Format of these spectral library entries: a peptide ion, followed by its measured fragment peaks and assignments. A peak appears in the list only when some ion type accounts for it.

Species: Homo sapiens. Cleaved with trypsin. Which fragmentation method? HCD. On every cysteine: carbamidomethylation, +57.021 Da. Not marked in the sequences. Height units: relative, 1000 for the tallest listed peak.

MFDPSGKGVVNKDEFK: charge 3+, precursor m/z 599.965
<pre>
251.12,1000 [a2]
702.88,746 [y13 2+]
129.10,566 [y1-H2O]
147.11,391 [y1]
1035.55,343 [y9]
294.18,254 [y2]
780.39,191 [y6]
120.08,184 [immonium F]
185.09,184 [internal-PS]
879.45,173 [y7]
370.21,164 [internal-PSGK]
654.35,147 [y12 2+]
186.12,135 [internal-GK]
538.25,130 [y4]
760.89,127 [y14 2+ isotope]
263.10,119 [internal-FD]
279.12,116 [b2]
526.30,115 [internal-PSGKGV]
130.09,109 [y1-NH3]
760.39,102 [y14 2+]
394.14,98 [b3]
423.22,93 [y3]
978.53,84 [y8]
833.93,83 [y15 2+]
157.10,80 [internal-GV]
582.33,79 [y10 2+]
235.11,76 [internal-FD-CO]
666.35,76 [y5]
1220.68,73 [y11]
427.23,64 [internal-PSGKG]
693.87,63 [y13-H2O 2+]
405.21,59 [y3-H2O]
610.84,56 [y11 2+]
</pre>
Probability: 99%

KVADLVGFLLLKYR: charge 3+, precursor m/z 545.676
<pre>
1009.63,1000 [y8]
579.37,889 [y4]
692.45,597 [y5]
704.43,577 [y12 2+]
466.28,412 [y3]
683.42,399 [b7]
805.53,395 [y6]
830.48,375 [b8]
120.08,199 [immonium F]
753.96,188 [y13 2+]
346.73,161 [y5 2+]
403.27,141 [y6 2+]
286.14,132 [internal-VAD]
399.23,120 [internal-VADL]
952.62,105 [y7]
175.12,102 [y1]
300.16,95 [internal-ADL]
228.17,84 [b2]
</pre>
Probability: 99%

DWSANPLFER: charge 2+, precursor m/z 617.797
<pre>
933.48,1000 [y8]
274.12,805 [a2]
661.37,760 [y5]
775.41,382 [y6]
302.11,352 [b2]
846.45,350 [y7]
175.12,323 [y1]
284.10,237 [b2-H2O]
159.09,224 [immonium W]
120.08,212 [immonium F]
371.13,131 [b3-H2O]
451.23,107 [y3]
304.16,80 [y2]
442.17,75 [b4-H2O]
644.34,74 [y5-NH3]
389.15,67 [b3]
758.38,65 [y6-NH3]
564.31,56 [y4]
331.19,51 [y5 2+]
159.08,44 [internal-SA]
916.45,39 [y8-NH3]
434.20,36 [y3-NH3]
273.12,35 [internal-SAN]
</pre>
Probability: 99%

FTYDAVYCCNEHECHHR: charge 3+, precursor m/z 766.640
<pre>
221.13,1000 [a2]
175.12,594 [y1]
312.18,529 [y2]
875.37,499 [y6]
350.14,447 [internal-YDA]
609.27,443 [y4]
249.12,391 [b2]
738.31,337 [y5]
1438.52,259 [y10]
231.11,231 [b2-H2O]
1278.47,215 [y9]
380.15,201 [internal-TYD]
801.29,201 [y11 2+]
286.14,178 [internal-DAV]
1601.58,171 [y11]
1118.45,145 [y8]
1004.41,132 [y7]
719.77,126 [y10 2+]
158.10,100 [y1-NH3]
</pre>
Probability: 99%